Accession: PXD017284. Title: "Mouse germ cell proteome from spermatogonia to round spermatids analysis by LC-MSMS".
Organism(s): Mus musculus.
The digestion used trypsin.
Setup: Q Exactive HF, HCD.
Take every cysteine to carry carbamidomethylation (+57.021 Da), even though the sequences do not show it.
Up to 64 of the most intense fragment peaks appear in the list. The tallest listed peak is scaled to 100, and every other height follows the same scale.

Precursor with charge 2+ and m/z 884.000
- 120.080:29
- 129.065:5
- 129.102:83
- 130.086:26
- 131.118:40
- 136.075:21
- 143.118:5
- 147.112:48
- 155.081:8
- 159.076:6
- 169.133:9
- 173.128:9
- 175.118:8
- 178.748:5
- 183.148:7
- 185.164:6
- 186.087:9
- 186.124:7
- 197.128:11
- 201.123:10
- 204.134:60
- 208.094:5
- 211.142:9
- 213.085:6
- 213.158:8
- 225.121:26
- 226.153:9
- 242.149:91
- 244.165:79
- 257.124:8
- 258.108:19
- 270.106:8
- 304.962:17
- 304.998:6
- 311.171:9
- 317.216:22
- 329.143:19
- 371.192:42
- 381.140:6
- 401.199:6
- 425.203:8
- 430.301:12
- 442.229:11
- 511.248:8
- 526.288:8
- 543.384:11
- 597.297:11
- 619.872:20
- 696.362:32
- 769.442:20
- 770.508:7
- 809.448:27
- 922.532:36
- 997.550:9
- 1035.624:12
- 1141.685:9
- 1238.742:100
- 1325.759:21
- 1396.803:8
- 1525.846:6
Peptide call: LQEASPGSVQQVLLIGK 99%
Formula: C78H135N21O25
Calculated mass: 1765.9938 Da
Bond coverage: 11 of 16
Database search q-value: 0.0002
Measured neutral mass: 1765.985 Da
Stretches of unproven order: L1-Q2, G7-Q10, Q11-V12
Fragment ions: 129.102 (y1-H2O); 130.086 (y1-NH3); 147.112 (y1); 155.081 (int. PG); 159.076 (int. AS); 185.164 (int. VL-CO); 186.124 (y2-H2O); 204.134 (y2); 213.158 (int. VL); 225.121 (b2-NH3); 242.149 (b2); 257.124 (int. QQ); 258.108 (int. QE); 317.216 (y3); 329.143 (int. QEA); 371.192 (b3); 425.203 (b4-NH3); 430.301 (y4); 442.229 (b4); 511.248 (b5-H2O); 543.384 (y5); 597.297 (int. PGSVQQ); 619.872 (y12^2); 770.508 (y7); 1141.685 (y11); 1238.742 (y12); 1325.759 (y13); 1396.803 (y14); 1525.846 (y15)